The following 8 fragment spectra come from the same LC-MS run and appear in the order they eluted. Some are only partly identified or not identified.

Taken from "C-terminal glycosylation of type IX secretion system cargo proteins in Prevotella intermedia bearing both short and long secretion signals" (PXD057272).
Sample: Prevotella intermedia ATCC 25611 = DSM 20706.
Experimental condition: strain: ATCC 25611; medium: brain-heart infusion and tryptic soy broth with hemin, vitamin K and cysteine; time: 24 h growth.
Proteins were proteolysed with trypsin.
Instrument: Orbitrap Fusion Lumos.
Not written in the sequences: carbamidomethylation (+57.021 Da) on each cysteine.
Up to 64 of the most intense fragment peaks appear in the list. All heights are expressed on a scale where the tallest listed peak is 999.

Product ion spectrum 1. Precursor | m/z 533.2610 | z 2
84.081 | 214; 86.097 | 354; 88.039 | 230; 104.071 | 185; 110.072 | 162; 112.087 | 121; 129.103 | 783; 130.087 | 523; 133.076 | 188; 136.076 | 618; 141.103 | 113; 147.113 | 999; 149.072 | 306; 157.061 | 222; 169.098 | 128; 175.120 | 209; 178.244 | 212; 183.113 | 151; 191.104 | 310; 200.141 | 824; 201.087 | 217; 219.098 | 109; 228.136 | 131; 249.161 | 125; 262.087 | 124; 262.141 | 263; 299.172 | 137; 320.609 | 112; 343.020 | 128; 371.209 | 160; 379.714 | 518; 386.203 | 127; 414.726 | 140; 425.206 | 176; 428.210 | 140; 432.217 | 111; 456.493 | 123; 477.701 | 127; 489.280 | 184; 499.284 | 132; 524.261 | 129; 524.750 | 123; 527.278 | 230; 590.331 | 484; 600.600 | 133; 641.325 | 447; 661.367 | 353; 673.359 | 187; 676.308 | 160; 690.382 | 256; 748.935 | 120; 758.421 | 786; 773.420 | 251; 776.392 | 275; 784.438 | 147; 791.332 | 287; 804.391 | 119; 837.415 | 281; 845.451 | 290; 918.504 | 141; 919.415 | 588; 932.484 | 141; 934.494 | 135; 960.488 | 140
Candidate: [+26.0157]-RGGMVNYDK
Probability: 55%
Marked peaks:
  84.08 imm(K-NH3)
  88.04 imm(D)
  112.09 imm(R-NH3)
  129.10 y1-H2O
  130.09 y1-NH3
  136.08 imm(Y)
  147.11 y1
  262.14 y2
  425.21 y3
  428.21 b4
  499.28 a5
  524.26 precursor-H2O^2
  524.75 precursor-NH3^2
  527.28 b5
  641.33 b6
  776.39 a7
  804.39 b7
  919.42 b8

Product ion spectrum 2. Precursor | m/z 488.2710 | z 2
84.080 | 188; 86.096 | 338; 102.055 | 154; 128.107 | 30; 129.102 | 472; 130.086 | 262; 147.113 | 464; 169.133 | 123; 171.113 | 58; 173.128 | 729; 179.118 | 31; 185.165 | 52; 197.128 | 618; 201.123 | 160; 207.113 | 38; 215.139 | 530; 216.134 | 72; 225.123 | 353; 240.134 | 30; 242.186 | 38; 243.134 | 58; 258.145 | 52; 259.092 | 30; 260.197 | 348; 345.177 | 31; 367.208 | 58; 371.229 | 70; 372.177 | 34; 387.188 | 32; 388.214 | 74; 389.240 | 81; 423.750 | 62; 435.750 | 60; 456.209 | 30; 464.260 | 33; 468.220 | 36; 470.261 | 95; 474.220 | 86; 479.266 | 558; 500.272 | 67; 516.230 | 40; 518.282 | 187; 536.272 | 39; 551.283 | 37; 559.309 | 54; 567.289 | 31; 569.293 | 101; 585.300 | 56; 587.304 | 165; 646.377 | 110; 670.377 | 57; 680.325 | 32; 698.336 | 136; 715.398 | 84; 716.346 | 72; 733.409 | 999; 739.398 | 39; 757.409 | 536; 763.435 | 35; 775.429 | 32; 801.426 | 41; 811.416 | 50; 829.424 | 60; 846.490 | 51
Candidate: [+42.0106]-SLSKEELK
Probability: 90%
Molecular formula: C42H74N10O16 | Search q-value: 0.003
Marked peaks:
  84.08 imm(K-NH3)
  86.10 imm(L/I)
  102.06 a1
  129.10 y1-H2O
  130.09 y1-NH3
  147.11 y1
  173.13 internal LS-CO
  201.12 internal LS
  215.14 a2
  216.13 internal SK
  225.12 b2-H2O
  240.13 internal KE-H2O
  242.19 y2-H2O
  243.13 b2
  258.15 internal KE
  259.09 internal EE
  260.20 y2
  345.18 internal SKE
  367.21 y6^2
  371.23 y3-H2O
  372.18 internal EEL
  387.19 internal KEE
  389.24 y3
  423.75 y7^2
  474.22 internal SKEE
  479.27 precursor-H2O^2
  500.27 y4-H2O
  518.28 y4
  559.31 a5
  569.29 b5-H2O
  587.30 b5
  646.38 y5
  698.34 b6-H2O
  715.40 y6-H2O
  716.35 b6
  733.41 y6
  811.42 b7-H2O
  829.42 b7
  846.49 y7

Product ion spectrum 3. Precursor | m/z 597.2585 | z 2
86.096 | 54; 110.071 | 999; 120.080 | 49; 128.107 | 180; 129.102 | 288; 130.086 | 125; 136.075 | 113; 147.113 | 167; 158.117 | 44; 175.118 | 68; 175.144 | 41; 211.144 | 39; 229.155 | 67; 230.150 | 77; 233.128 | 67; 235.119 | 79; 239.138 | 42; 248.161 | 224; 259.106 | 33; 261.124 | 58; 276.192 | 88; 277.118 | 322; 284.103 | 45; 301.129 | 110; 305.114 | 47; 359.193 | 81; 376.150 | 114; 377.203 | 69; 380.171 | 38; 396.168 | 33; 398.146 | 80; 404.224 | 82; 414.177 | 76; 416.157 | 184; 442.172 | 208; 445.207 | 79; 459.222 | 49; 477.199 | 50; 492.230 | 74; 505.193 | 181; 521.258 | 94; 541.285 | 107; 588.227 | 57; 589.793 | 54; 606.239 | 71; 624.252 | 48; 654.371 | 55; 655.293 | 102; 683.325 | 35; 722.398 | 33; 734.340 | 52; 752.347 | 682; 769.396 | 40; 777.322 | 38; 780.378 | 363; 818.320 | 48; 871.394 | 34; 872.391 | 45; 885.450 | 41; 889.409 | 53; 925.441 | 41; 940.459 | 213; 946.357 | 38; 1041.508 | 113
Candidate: [+26.0157]-DYHPYDETK
Probability: 90%
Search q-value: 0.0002
Marked peaks:
  110.07 imm(H)
  129.10 y1-H2O
  130.09 y1-NH3
  136.08 imm(Y)
  147.11 y1
  230.15 y2-H2O
  233.13 internal PY-CO
  235.12 internal HP
  248.16 y2
  261.12 internal PY
  277.12 a2
  301.13 internal YH
  305.11 b2
  359.19 y3-H2O
  376.15 internal PYD
  377.20 y3
  414.18 a3
  442.17 b3
  445.21 y7^2
  492.23 y4
  505.19 internal PYDE
  606.24 internal PYDET
  655.29 y5
  734.34 y6-H2O
  752.35 y6
  871.39 y7-H2O
  889.41 y7
  946.36 b7

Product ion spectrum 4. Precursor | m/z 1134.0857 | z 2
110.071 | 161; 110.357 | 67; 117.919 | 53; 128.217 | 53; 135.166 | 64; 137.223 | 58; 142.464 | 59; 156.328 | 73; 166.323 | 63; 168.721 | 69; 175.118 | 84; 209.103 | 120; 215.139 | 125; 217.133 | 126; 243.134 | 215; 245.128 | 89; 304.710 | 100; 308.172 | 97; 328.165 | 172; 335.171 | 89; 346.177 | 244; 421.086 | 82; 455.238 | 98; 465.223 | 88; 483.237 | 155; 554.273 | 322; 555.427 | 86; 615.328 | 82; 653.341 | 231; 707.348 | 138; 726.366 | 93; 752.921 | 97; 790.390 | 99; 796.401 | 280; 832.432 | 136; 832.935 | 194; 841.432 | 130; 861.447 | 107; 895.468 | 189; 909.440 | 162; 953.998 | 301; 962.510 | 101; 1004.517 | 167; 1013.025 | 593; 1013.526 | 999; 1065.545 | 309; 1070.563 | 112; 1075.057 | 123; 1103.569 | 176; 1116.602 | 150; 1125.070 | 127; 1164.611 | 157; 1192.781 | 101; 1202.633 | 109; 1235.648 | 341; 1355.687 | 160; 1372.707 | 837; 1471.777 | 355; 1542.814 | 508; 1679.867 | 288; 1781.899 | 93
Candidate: IEPFTHAVHAVRPHQGQIET
Probability: 90%
Molecular formula: C101H155N31O29 | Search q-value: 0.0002
Marked peaks:
  110.07 imm(H)
  209.10 internal HA
  215.14 a2
  217.13 internal PF-CO
  243.13 b2
  245.13 internal PF
  308.17 internal HAV
  328.17 internal PFT-H2O
  346.18 internal PFT
  483.24 internal PFTH
  554.27 internal PFTHA
  653.34 internal PFTHAV
  707.35 b6-H2O
  796.40 b7
  895.47 b8
  909.44 y8
  1004.52 y18-NH3^2
  1013.03 y18^2
  1013.53 y18^2+i
  1065.55 y9
  1103.57 b10
  1164.61 y10
  1202.63 b11
  1235.65 y11
  1355.69 y12-NH3
  1372.71 y12
  1471.78 y13
  1542.81 y14
  1679.87 y15

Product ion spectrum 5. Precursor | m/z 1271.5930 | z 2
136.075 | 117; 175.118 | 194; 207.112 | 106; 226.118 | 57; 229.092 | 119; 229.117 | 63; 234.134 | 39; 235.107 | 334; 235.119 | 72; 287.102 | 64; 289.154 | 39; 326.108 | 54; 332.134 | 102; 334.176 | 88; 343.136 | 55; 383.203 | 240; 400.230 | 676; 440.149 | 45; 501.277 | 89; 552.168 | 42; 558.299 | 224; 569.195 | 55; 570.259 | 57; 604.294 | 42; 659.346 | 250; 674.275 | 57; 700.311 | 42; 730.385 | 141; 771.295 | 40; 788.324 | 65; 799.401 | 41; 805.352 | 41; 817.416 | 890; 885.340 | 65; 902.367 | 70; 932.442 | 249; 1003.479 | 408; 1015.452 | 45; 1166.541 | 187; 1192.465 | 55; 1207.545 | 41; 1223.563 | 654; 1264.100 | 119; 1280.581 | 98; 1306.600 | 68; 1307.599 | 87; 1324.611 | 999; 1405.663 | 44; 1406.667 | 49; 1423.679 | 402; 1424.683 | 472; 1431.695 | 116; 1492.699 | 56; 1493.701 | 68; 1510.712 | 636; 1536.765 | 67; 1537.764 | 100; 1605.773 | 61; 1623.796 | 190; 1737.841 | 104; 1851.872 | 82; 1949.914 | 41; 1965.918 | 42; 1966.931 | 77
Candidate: YAVENNNNLSVTGYADSATGTPQR
Probability: 75%
Marked peaks:
  136.08 imm(Y)
  175.12 y1
  207.11 a2
  226.12 internal PQ
  229.09 internal NN
  229.12 internal VE
  235.11 b2
  334.18 b3
  343.14 internal NNN
  383.20 y3-NH3
  400.23 y3
  501.28 y4
  558.30 y5
  659.35 y6
  674.28 b6-NH3
  730.39 y7
  788.32 b7-NH3
  799.40 y8-H2O
  805.35 b7
  817.42 y8
  902.37 b8-NH3
  932.44 y9
  1003.48 y10
  1015.45 b9-NH3
  1166.54 y11
  1223.56 y12
  1306.60 y13-H2O
  1307.60 y13-H2O+i
  1324.61 y13
  1405.66 y14-H2O
  1406.67 y14-H2O+i
  1423.68 y14
  1424.68 y14+i
  1492.70 y15-H2O
  1493.70 y15-H2O+i
  1510.71 y15
  1605.77 y16-H2O
  1623.80 y16
  1737.84 y17
  1851.87 y18
  1965.92 y19
  1966.93 y19+i

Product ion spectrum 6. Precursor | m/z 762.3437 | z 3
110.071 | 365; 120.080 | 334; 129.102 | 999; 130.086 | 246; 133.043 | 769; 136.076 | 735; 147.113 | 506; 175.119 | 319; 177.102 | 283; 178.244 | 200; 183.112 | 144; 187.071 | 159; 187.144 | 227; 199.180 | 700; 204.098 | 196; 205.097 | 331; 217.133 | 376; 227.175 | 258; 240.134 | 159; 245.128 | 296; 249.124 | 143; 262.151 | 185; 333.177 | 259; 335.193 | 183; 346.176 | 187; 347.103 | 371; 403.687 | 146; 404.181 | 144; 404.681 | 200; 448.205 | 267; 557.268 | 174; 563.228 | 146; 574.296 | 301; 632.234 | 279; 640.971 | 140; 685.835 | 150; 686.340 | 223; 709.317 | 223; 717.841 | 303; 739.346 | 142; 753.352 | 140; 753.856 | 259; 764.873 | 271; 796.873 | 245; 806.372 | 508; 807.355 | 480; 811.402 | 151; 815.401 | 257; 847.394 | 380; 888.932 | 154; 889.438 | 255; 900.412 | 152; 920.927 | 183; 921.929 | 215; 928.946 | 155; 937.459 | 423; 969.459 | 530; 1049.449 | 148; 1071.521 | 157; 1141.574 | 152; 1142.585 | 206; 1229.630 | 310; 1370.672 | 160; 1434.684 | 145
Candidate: ADCPFTSAGGYDGRFM[+15.9949]LSSTK with an M+1 precursor
Probability: 90%
Molecular formula: C97H146N26O34S2 | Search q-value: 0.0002
Marked peaks:
  120.08 imm(F)
  129.10 y1-H2O
  130.09 y1-NH3
  133.04 imm(C(cam))
  136.08 imm(Y)
  147.11 y1
  187.07 b2
  335.19 y3
  346.18 internal PFT
  347.10 b3
  685.84 y13-CH4SO^2
  686.34 y13-CH4SO^2+i
  709.32 y13-NH3^2
  717.84 y13^2
  753.35 y14^2
  753.86 y14^2+i
  764.87 y15-CH4SO^2
  796.87 y15^2
  811.40 y7-H2O
  815.40 y16-CH4SO^2
  847.39 y16^2
  888.93 y17-CH4SO^2
  889.44 y17-CH4SO^2+i
  920.93 y17^2
  937.46 y18-CH4SO^2
  969.46 y18^2
  1370.67 y13-CH4SO
  1434.68 y13

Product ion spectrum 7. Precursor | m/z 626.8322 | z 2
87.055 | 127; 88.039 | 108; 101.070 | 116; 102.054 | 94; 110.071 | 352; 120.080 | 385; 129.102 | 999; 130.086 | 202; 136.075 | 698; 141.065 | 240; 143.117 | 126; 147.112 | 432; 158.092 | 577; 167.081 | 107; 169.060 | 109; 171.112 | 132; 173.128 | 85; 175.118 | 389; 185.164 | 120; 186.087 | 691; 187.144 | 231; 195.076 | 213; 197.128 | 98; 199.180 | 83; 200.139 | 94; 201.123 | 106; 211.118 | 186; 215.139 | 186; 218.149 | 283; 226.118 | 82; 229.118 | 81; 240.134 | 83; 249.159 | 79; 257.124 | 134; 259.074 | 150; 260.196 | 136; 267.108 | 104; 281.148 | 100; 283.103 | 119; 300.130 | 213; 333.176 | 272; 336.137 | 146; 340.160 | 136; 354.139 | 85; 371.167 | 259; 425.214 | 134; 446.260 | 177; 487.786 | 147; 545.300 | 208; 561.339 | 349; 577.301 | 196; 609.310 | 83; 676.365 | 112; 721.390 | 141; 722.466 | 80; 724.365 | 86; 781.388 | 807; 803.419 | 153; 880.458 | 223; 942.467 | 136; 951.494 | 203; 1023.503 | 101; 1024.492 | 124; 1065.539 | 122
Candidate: AREIWFLCR with an M+2 precursor
Probability: 95%
Molecular formula: C57H87N17O13S | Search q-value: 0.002
Marked peaks:
  102.05 imm(E)
  120.08 imm(F)
  158.09 y1-NH3
  175.12 y1
  211.12 b2-NH3
  340.16 b3-NH3
  781.39 y5
  803.42 b6
  1023.50 y7

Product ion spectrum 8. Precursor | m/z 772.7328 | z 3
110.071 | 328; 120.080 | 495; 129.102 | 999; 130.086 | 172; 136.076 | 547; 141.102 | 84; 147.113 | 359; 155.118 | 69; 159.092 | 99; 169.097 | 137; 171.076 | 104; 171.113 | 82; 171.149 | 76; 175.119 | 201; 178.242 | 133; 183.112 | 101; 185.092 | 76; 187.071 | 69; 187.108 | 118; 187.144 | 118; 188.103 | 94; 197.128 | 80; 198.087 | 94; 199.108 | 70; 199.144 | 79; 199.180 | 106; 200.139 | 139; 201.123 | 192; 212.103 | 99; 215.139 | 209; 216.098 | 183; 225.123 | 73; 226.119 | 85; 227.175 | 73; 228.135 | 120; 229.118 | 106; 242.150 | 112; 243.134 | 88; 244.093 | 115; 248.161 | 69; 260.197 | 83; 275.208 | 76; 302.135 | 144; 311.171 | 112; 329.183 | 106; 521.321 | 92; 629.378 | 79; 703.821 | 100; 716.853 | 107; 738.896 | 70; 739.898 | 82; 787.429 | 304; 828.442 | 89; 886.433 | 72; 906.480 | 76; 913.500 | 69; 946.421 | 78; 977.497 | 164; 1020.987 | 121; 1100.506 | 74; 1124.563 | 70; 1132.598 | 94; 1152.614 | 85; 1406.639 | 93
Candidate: NTLYYSPPNLFVDGHSHILK with an M+1 precursor
Probability: 90%
Molecular formula: C108H159N27O30 | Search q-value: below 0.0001
Marked peaks:
  110.07 imm(H)
  120.08 imm(F)
  129.10 y1-H2O
  130.09 y1-NH3
  136.08 imm(Y)
  147.11 y1
  187.14 y3^2
  188.10 a2
  198.09 b2-H2O
  216.10 b2
  260.20 y2
  311.17 b3-H2O
  329.18 b3
  738.90 y13^2
  787.43 y14^2
  906.48 y8
  1152.61 y10